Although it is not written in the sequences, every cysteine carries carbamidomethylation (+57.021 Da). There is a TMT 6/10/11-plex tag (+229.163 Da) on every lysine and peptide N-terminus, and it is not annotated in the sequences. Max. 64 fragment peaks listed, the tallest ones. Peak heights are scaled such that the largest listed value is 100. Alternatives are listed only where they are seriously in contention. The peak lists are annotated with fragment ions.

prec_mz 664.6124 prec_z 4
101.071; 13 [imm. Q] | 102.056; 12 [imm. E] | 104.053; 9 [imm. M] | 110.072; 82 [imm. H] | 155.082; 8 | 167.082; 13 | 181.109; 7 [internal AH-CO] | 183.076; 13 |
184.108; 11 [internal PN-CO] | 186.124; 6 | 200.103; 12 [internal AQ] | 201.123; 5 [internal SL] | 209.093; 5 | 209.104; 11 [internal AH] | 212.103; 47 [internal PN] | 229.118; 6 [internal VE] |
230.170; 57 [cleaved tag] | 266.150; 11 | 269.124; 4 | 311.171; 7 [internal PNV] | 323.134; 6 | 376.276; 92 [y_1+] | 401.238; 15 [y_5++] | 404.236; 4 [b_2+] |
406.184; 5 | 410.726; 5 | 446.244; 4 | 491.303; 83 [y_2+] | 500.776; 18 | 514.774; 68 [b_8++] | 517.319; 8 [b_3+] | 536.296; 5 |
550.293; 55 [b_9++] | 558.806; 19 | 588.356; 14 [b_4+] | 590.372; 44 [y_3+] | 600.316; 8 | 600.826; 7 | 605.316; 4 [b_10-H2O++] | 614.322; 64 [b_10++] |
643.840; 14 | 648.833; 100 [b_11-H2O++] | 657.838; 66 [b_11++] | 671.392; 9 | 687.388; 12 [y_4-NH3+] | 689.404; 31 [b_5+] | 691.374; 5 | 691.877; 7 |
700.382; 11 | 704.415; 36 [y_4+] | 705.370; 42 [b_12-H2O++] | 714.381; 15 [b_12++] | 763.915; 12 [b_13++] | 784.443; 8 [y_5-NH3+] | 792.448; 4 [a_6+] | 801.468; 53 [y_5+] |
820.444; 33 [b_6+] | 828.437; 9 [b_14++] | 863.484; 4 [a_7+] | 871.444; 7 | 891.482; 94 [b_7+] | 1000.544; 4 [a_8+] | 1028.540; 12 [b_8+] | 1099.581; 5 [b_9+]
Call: SSLATMAHAQSLVEAQPNVDK
Probability: 99%
Other candidates: none close
Modifications: only the fixed ones; Theoretical neutral mass: 2654.4103 Da; Intensity explained: 87%; Backbone bonds with an ion: 18 of 20; Protein's organism: Mus musculus; Neutral mass: 2654.420 Da

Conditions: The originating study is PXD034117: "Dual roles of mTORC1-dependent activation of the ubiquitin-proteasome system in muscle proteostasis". The sample comes from Mus musculus. Conditions of this sample: material: skeletal muscle. Enzyme used for proteolysis: trypsin. Spectrometer: Q Exactive HF.